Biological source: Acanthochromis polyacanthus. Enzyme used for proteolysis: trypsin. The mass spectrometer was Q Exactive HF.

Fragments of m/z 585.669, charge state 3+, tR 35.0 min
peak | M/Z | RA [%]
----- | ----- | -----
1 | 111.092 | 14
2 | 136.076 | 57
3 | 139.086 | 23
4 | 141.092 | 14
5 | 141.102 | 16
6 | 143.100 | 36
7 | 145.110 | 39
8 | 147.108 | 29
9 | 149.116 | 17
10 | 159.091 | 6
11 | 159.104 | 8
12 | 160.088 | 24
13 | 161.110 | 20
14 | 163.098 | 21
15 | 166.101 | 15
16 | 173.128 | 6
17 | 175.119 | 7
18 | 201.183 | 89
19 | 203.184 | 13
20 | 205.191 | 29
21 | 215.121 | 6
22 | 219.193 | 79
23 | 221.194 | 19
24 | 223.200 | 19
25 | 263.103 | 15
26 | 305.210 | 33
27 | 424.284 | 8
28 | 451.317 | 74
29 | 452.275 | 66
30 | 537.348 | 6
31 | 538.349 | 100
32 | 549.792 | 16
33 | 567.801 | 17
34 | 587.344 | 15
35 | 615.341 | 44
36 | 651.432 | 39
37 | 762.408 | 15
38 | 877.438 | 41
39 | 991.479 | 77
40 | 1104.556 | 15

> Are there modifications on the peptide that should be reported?
Yes, it has an iTRAQ 8-plex tag on the N-terminus and an iTRAQ 8-plex tag on K9.

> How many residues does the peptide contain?
Residue count: 9.

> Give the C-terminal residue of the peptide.
That is lysine (K).

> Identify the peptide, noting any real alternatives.
- [iTRAQ8plex]-FYFDNLLSK[iTRAQ8plex] | 0.99

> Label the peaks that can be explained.
Imm-Y (136.076), internal-FD (263.103), whole tag (305.210), a1 (424.284), y1 (451.317), b1 (452.275), y2 (538.349), a2 (587.344), b2 (615.341), y3 (651.432), b3 (762.408), b4 (877.438), b5 (991.479), b6 (1104.556)